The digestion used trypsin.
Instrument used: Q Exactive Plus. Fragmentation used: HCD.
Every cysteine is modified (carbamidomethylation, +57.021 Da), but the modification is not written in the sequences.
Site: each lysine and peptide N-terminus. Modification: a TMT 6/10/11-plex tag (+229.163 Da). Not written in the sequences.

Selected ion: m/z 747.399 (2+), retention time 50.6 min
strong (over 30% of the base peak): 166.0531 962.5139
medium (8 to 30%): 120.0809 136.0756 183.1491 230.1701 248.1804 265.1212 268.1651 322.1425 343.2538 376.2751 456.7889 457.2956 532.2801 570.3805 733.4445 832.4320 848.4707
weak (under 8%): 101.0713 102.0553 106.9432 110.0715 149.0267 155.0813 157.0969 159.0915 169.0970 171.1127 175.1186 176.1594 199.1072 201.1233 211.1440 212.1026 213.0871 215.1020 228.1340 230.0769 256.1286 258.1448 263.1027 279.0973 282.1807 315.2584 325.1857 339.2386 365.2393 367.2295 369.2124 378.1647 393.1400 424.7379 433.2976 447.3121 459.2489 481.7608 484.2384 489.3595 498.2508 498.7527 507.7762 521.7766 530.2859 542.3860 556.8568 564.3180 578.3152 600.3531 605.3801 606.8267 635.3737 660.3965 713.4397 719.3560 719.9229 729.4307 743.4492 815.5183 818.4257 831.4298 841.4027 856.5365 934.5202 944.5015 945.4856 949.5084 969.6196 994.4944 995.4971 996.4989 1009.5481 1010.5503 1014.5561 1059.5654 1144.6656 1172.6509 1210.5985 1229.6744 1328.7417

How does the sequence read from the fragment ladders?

Precursor neutral mass is 1492.783 Da (m/z 747.399, charge state 2+).

y series, read from the C-terminus, starting from water plus a proton (19.018):
y1 166.0531: +147.0353 = M(+15.99)
y2 265.1212: +99.0681 = V
y3 322.1425: +57.0213 = G
y5 532.2801: +210.1376 = a gap that may be L/I + P (this step gives no order)
MH+ minus the last y ion: 961.51 = an unassigned stretch

Beginning at a proton (1.007), read the b ions from the N-terminus:
b1 343.2538: +342.2465 = L/I with the terminal +229.16
b2 457.2956: +114.0418 = N
b3 570.3805: +113.0849 = L/I
b4 733.4445: +163.0640 = Y
b5 848.4707: +115.0262 = D
b6 962.5139: +114.0432 = N
b7 1059.5654: +97.0515 = P
b8 1172.6509: +113.0855 = L/I
b9 1229.6744: +57.0235 = G
b10 1328.7417: +99.0673 = V
MH+ minus water minus the last b ion: 147.04 = M(+15.99)

Peptide match LNIYDNPLGVM[+15.9949]; calc. mass 1492.780 Da. The ladders do not distinguish L from I.

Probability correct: 0.99
Explained peaks: {"166.05": "y1+ +M[+15.9949]", "265.12": "y2+ +V", "322.14": "y3+ +G", "532.28": "y5+ +PL", "343.25": "b1+ +L", "457.30": "b2+ +N", "570.38": "b3+ +I", "733.44": "b4+ +Y", "848.47": "b5+ +D", "962.51": "b6+ +N", "1059.57": "b7+ +P", "1172.65": "b8+ +L", "1229.67": "b9+ +G", "1328.74": "b10+ +V", "102.06": "y1-CH4SO+", "201.12": "y2-CH4SO+", "258.14": "y3-CH4SO+", "944.50": "b6-H2O+", "945.49": "b6-NH3+", "315.26": "a1+", "542.39": "a3+", "934.52": "a6+", "157.10": "internal GV", "171.11": "internal LG", "183.15": "internal PL-CO", "211.14": "internal PL", "212.10": "internal NP", "228.13": "internal NI", "230.08": "internal DN", "268.17": "internal PLG", "279.10": "internal YD", "325.19": "internal NPL", "393.14": "internal YDN", "136.08": "Imm-Y", "230.17": "cleaved tag"}